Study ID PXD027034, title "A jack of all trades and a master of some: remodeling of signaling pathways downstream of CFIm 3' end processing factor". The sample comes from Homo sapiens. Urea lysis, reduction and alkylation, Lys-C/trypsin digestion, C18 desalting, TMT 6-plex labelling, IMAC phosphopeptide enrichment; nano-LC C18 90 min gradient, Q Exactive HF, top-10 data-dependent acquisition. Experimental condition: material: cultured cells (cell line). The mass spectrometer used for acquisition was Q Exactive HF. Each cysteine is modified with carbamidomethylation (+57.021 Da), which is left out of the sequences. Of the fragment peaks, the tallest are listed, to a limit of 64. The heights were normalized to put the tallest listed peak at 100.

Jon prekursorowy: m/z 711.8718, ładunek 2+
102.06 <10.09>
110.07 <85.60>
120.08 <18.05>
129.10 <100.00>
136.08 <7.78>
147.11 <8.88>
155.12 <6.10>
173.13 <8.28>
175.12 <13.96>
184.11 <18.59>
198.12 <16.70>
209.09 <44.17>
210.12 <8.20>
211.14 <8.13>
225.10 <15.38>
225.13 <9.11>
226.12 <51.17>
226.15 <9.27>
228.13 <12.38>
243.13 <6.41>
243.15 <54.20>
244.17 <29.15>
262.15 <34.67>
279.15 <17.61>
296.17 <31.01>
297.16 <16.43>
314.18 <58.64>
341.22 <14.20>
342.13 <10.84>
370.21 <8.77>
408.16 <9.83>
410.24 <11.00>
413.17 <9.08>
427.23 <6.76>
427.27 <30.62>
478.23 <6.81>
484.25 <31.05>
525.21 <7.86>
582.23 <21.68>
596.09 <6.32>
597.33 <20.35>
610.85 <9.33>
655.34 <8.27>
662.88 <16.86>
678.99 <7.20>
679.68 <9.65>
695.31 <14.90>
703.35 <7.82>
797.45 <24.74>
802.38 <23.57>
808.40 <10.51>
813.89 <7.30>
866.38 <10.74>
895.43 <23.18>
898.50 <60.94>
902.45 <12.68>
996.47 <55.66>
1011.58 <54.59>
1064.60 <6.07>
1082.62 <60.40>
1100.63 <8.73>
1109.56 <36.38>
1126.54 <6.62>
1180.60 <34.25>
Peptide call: NKAITSLLGGGS[+79.9663]PK, 99%
PTMs: phosphorylation on S12
Elemental formula: C58H104N17O22P
Calculated mass: 1421.7279 Da
Error: +0.8 ppm
Precursor neutral mass: 1421.729 Da
Order not shown by the fragments: N1-K2, G10-S12
Identified fragments: 147.11: y1 | 244.17: y2 | 525.21: y5 | 582.23: y6 | 695.31: y7 | 808.40: y8 | 895.43: y9 | 996.47: y10 | 1109.56: y11 | 1180.60: y12 | 243.15: b2 | 314.18: b3 | 427.27: b4 | 129.10: y1-H2O | 226.15: y2-H2O | 370.21: y4-H3PO4 | 427.23: y5-H3PO4 | 484.25: y6-H3PO4 | 797.45: y9-H3PO4 | 898.50: y10-H3PO4 | 1011.58: y11-H3PO4 | 1082.62: y12-H3PO4 | 225.13: b2-H2O | 226.12: b2-NH3 | 296.17: b3-H2O | 297.16: b3-NH3 | 410.24: b4-NH3 | 597.33: b6-H2O | 662.88: prec-H3PO4(2+) | 703.35: prec-NH3(2+) | 228.13: internal LGG | 341.22: internal LLGG